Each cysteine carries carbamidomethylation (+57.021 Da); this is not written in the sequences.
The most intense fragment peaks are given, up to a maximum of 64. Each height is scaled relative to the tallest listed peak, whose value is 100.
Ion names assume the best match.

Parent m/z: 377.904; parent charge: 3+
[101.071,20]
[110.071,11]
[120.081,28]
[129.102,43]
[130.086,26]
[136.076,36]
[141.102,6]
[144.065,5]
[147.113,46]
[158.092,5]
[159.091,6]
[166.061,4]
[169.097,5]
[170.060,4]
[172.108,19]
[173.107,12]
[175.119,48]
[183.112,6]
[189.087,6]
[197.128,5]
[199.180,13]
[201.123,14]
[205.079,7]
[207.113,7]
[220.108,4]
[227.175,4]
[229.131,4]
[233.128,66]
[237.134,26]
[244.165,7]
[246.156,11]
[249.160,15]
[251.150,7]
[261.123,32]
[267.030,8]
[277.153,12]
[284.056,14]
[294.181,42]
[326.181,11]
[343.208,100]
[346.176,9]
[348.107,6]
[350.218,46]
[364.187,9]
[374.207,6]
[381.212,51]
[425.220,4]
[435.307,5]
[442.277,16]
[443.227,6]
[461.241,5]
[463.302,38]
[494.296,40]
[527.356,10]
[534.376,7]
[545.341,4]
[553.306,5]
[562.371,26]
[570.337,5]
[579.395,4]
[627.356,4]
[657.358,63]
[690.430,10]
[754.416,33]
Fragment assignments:
175.119  y1
246.156  y2
343.208  y3
172.108  y3++
442.277  y4
570.337  y5
237.134  b2
350.218  b3
463.302  b4
562.371  b5
690.430  b6
158.092  y1-NH3
229.131  y2-NH3
326.181  y3-NH3
553.306  y5-NH3
435.307  a4
534.376  a5
101.071  Imm-Q
110.071  Imm-H
Matches:
1. VHLIVQVPAR (confident, 99%)
Modifications: none | Elemental formula: C52H90N16O12 | Monoisotopic mass: 1130.6924 Da | Explained intensity: 36% | Backbone bonds with an ion: 8 of 9 | Protein: Opioid-binding protein/cell adhesion molecule precursor (opcml, Q642G9) | Location: 125-134 | Residues whose order the peaks leave open: V1-H2

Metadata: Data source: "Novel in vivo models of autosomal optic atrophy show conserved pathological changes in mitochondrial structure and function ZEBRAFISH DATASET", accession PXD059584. The sample under study is from Danio rerio. Experimental condition: material: larval heads. Protease used: trypsin. Tandem mass spectra were obtained on Q Exactive. Fragment peaks have been charge-reduced to 1+ wherever their charge could be determined.